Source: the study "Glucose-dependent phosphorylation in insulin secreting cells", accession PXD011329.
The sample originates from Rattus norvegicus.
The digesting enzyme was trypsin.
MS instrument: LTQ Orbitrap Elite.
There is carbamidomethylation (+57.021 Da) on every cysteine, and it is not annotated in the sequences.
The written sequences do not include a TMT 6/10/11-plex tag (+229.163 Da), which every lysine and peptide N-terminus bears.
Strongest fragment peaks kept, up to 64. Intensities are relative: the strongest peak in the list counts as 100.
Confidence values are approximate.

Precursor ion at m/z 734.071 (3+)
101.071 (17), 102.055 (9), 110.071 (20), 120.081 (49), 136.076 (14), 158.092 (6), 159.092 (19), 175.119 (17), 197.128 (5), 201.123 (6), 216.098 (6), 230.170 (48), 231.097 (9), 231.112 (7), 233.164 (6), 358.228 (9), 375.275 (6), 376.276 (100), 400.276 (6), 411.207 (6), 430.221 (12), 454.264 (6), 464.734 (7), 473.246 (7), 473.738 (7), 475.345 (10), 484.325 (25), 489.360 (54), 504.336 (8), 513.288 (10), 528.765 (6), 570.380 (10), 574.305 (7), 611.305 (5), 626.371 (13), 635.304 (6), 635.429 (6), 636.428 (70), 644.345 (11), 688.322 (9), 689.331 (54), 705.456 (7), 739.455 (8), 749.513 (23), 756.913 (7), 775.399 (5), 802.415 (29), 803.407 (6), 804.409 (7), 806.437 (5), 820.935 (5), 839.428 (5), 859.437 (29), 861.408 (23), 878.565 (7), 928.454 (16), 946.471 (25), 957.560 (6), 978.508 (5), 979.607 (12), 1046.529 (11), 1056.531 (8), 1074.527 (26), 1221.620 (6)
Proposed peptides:
- QSEDLGSQFTEIFIK (99%)
Calculated monoisotopic mass: 2199.1829 Da; Organism: Rattus norvegicus; Order not fixed by the main ion series: S2-E3, T10-E11
Interpreted peaks: 101.071: imm. Q; 102.055: imm. E; 120.081: imm. F; 216.098: internal SQ; 230.170: intact tag; 231.097: internal TE; 358.228: b1; 376.276: y1; 489.360: y2; 574.305: b3; 636.428: y3; 689.331: b4; 749.513: y4; 802.415: b5; 859.437: b6; 928.454: b7-H2O; 946.471: b7; 979.607: y6; 1046.529: a8; 1074.527: b8